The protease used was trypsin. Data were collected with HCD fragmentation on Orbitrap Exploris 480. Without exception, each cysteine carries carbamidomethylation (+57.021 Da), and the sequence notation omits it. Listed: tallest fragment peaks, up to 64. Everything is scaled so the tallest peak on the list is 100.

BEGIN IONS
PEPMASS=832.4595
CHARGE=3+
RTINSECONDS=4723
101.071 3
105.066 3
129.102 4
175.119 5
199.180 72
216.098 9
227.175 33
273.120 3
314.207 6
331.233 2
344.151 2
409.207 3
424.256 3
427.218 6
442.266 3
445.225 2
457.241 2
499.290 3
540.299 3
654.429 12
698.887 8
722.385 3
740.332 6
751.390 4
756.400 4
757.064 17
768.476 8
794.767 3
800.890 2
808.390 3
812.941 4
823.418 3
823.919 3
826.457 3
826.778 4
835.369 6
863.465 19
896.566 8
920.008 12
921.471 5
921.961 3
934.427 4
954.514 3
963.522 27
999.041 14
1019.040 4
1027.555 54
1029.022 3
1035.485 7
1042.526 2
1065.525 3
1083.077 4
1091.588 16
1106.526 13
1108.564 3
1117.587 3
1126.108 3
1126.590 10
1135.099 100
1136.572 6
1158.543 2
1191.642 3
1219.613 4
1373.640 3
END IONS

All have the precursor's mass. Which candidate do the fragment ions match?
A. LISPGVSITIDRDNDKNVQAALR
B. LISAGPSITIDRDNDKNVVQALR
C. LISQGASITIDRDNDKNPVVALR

C

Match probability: 99%
Labelled peaks:
101.071 → immonium Q
175.119 → y1
199.180 → a2
216.098 → int(SQ)
227.175 → b2
273.120 → int(SQG)
314.207 → b3
424.256 → b4-H2O
442.266 → b4
499.290 → b5
654.429 → y6
698.887 → y12++
756.400 → y13++
757.064 → y21+++
768.476 → y7
794.767 → y22+++
812.941 → y14++
826.457 → parent-H2O+++
826.778 → parent-NH3+++
863.465 → y15++
896.566 → y8
920.008 → y16++
921.471 → b17++
954.514 → y17-H2O++
963.522 → y17++
999.041 → y18++
1019.040 → y19-NH3++
1027.555 → y19++
1083.077 → y20-NH3++
1091.588 → y20++
1126.590 → y21-NH3++
1135.099 → y21++
1191.642 → y22++